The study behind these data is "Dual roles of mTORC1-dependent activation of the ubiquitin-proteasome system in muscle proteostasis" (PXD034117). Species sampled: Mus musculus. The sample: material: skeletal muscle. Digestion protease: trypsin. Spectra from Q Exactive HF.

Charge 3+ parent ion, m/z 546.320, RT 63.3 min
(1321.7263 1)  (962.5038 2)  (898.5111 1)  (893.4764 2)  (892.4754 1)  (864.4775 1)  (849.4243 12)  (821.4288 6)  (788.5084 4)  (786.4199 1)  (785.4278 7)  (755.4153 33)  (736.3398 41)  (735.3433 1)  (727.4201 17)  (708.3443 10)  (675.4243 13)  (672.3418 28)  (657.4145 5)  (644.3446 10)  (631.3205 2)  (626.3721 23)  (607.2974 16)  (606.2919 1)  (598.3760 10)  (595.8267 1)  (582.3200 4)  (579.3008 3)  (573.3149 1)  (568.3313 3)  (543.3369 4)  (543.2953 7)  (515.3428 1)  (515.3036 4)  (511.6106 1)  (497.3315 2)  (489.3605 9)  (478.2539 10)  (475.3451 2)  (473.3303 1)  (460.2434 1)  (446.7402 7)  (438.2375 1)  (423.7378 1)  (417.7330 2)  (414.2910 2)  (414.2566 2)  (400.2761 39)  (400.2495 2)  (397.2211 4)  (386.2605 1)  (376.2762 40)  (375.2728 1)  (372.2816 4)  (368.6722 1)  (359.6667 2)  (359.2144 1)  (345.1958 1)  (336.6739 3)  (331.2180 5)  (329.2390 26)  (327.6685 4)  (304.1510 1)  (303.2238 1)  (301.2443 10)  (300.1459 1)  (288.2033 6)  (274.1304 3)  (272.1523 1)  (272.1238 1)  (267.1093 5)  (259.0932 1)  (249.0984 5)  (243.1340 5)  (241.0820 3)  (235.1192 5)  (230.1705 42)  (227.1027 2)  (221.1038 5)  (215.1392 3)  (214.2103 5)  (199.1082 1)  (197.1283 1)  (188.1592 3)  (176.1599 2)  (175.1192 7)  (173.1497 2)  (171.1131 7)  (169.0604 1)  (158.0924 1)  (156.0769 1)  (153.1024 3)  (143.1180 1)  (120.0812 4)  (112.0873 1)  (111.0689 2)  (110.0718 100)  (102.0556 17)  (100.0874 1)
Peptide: (tmt)-TM(ox)EEILEGLK(tmt), 90%
Modifications: a TMT 6/10/11-plex tag on the N-terminus, oxidation on M2 and a TMT 6/10/11-plex tag on K10; Formula: C66[13C]8H127N13[15N]2O23S; Monoisotopic mass: 1635.9159 Da; Explained intensity: 39%; Backbone bonds with an ion: 8 of 9; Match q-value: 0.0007; From protein: Serine protease inhibitor A3K (Serpina3k, P07759); Location: 94-103; Measured neutral mass: 1635.938 Da
Labelled peaks:
102.0556,immonium E
230.1705,whole tag
303.2238,a1
331.2180,b1
376.2762,y1
414.2566,b2-64
460.2434,b2-18
478.2539,b2
489.3605,y2
543.2953,b3-64
579.3008,a3
607.2974,b3
657.4145,y4-18
672.3418,b4-64
675.4243,y4
708.3443,a4
736.3398,b4
785.4278,b5-64
788.5084,y5
821.4288,a5
849.4243,b5
898.5111,b6-64
962.5038,b6